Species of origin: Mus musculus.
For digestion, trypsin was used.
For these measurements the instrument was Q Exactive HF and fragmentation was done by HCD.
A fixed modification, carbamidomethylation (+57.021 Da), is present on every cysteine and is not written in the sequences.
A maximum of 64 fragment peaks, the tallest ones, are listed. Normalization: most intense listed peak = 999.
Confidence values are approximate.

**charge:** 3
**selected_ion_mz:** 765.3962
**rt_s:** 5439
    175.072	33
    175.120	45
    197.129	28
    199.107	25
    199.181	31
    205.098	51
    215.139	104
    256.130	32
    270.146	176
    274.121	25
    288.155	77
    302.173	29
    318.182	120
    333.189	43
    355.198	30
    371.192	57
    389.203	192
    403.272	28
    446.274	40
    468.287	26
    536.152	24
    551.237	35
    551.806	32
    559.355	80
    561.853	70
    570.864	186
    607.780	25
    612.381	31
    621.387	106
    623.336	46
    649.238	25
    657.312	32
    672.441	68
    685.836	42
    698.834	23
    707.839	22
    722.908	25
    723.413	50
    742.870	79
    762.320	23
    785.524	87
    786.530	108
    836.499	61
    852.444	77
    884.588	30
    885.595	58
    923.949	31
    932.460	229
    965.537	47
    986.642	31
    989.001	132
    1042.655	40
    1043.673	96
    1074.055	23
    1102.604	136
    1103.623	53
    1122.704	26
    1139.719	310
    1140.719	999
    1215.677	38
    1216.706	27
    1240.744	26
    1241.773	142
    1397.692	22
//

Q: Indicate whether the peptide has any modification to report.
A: Negative.

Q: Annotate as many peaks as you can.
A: y1 (175.120), b2 (205.098), b3 (318.182), int. CMED (536.152), y9^2+ (551.806), y6 (723.413), y7 (836.499), y14^2+ (852.444), y15-NH3^2+ (923.949), y15^2+ (932.460), y8 (965.537), y16^2+ (989.001), y18^2+ (1074.055), y9 (1102.604), y10 (1215.677)

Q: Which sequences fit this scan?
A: FGIICMEDLIHEIYTVGKR
ID confidence: 0.99

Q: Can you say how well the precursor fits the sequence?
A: Computed m/z 765.3939, giving +3.0 ppm error.

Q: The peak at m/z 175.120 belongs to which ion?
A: That peak, m/z 175.120, is y1: the last residue (R), charge 1+.

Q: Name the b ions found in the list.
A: b2 and b3.

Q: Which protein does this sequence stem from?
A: Large ribosomal subunit protein uL30 (Rpl7, P14148), residues 204 to 222.